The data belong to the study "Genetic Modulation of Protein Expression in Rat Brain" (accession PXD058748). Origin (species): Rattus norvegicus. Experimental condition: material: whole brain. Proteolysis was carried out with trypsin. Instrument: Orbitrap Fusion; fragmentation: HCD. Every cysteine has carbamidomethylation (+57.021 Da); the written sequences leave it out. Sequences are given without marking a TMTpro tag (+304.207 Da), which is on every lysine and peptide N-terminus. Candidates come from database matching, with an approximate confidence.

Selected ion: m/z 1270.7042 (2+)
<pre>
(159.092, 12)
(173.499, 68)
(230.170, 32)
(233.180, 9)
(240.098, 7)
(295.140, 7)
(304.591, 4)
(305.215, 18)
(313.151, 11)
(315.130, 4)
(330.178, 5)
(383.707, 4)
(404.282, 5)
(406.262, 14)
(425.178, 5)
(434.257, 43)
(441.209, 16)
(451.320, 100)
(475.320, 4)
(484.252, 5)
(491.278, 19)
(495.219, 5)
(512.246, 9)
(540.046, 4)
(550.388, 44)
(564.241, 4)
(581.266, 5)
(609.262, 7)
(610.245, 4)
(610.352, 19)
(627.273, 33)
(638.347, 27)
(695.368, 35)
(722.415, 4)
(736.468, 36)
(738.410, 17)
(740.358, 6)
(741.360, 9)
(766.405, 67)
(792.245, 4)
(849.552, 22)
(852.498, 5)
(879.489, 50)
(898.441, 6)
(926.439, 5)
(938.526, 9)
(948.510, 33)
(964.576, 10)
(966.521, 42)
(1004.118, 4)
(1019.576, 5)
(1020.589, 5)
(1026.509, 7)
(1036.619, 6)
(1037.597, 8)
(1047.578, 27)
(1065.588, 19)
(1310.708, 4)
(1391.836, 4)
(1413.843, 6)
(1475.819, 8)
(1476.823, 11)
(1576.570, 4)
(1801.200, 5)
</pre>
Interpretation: EGFGALSVPSQQADLWVK, 99%
Share of listed intensity explained: 75%; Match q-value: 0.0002; Source protein: Rab11 family-interacting protein 5 (Rab11fip5, A0A0G2K1W1); Measured neutral mass: 2539.394 Da
Ions assigned: y1 +K 451.320, y2 +V 550.388, y3 +W 736.468, y4 +L 849.552, y5 +D 964.576, y10 1475.819, y10++ 738.410, b1 +E 434.257, b2 +G 491.278, b3 +F 638.347, b4 +G 695.368, b5 +A 766.405, b6 +L 879.489, b7 +S 966.521, b8 +V 1065.588, b7-H2O 948.510, b8-H2O 1047.578, a1 406.262, a3 610.352, a7 938.526, a8 1037.597, int. PSQ-H2O 295.140, int. PSQ 313.151, int. QAD 315.130, int. PSQQ 441.209, int. PSQQA 512.246, int. PSQQAD 627.273, immonium W 159.092, whole tag 305.215, y10 13C 1476.823